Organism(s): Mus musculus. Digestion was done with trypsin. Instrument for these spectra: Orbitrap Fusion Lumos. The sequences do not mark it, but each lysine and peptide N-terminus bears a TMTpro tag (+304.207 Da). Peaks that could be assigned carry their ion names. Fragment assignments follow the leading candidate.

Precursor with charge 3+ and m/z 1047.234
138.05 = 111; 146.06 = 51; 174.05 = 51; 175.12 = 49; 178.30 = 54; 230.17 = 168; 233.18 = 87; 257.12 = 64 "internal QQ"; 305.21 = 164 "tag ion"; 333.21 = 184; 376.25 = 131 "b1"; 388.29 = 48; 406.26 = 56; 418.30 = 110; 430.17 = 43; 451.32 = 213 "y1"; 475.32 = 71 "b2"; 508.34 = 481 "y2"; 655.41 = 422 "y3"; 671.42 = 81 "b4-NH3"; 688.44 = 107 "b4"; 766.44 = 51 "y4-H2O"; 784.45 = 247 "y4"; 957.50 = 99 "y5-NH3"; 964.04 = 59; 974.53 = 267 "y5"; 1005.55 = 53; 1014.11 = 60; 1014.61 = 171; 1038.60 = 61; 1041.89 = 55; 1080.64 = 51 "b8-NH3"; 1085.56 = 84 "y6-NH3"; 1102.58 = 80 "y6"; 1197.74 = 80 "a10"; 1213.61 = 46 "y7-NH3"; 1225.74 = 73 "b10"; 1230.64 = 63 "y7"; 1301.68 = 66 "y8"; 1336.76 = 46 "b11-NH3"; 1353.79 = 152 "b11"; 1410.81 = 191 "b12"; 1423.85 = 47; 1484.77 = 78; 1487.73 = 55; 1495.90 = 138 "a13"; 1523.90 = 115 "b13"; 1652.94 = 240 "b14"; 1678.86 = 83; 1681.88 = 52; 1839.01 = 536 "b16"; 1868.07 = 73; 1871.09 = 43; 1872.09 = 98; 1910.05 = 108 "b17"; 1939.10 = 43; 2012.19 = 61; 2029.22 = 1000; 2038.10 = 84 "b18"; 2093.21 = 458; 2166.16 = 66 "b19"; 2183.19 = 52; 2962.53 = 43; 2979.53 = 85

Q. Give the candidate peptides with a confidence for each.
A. {"AVGRPAQLGAQGLEADAQQW(+3.99)EFGK": "90%"}